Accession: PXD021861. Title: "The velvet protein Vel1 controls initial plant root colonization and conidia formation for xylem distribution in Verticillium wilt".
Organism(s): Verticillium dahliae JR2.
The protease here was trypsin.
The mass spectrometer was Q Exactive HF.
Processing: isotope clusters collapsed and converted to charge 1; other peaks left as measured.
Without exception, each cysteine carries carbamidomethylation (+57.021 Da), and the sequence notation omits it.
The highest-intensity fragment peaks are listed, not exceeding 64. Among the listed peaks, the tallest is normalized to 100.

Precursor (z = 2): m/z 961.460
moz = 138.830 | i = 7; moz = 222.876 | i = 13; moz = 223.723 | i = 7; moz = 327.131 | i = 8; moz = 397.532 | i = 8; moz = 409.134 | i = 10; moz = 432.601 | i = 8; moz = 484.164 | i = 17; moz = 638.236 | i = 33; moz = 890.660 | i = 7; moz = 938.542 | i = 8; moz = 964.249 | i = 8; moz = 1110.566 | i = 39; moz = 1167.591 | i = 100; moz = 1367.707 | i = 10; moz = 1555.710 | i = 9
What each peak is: 1167.591 is y(10) | 1110.566 is y(9) | 638.236 is b(7)-H2O | 484.164 is b(5) | 409.134 is b(4)-H2O | 1367.707 is y(12)
Plausible peptides: {"[Gln->pyro-Glu]-QAEDGATVGPTLLFFGCR": 0.60}
Neutral mass: 1920.905 Da